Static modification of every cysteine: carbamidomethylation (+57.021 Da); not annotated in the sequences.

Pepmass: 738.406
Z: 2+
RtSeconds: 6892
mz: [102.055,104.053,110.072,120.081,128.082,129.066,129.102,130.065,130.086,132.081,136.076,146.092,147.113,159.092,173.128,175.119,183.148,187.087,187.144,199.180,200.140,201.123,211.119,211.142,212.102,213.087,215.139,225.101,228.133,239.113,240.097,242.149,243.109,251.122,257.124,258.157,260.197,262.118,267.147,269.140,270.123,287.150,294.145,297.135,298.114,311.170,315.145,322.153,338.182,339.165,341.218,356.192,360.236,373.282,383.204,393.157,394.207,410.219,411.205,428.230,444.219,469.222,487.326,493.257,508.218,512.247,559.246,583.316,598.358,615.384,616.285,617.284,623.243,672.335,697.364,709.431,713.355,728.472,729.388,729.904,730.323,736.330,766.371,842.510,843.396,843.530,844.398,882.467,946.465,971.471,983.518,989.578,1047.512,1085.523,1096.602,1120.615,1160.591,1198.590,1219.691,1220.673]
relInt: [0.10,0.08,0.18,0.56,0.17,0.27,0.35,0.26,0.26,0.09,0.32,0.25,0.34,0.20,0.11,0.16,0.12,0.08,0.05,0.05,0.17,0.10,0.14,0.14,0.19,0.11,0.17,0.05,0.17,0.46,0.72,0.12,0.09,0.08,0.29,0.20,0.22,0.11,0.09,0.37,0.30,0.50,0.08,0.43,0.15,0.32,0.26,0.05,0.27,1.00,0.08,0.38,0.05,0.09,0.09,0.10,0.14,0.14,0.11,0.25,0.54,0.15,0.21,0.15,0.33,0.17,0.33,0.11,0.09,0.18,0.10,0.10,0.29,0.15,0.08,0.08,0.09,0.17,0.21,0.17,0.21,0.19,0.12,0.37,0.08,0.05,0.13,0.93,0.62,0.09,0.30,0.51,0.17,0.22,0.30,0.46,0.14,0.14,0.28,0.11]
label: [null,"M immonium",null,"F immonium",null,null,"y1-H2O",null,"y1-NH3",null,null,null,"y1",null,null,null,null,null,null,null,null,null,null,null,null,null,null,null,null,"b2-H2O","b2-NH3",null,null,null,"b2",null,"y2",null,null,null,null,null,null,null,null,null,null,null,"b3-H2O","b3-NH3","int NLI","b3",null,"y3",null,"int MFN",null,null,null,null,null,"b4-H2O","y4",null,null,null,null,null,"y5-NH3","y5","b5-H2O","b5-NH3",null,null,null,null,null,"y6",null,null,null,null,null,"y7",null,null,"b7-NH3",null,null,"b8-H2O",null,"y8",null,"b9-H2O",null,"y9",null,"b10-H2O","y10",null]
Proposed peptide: QQVMFNLQNLIK [very strong]
Modifications: none
Chemical formula: C66H110N18O18S
Theoretical neutral mass: 1474.7966 Da
Intensity explained: 38%
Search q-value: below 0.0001
Observed mass: 1474.797 Da
Residues the ladder does not order: none

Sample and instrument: Organism(s): Mytilus edulis. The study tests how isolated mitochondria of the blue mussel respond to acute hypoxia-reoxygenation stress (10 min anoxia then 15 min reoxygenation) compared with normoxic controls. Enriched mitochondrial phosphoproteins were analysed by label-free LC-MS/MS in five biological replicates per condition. Conditions of this sample: material: digestive gland mitochondria; extract: phosphoprotein enrichment; treatment: hypoxia-reoxygenation (10 min anoxia, 15 min reoxygenation). The proteins had been digested by trypsin. Acquisition was done on Q Exactive.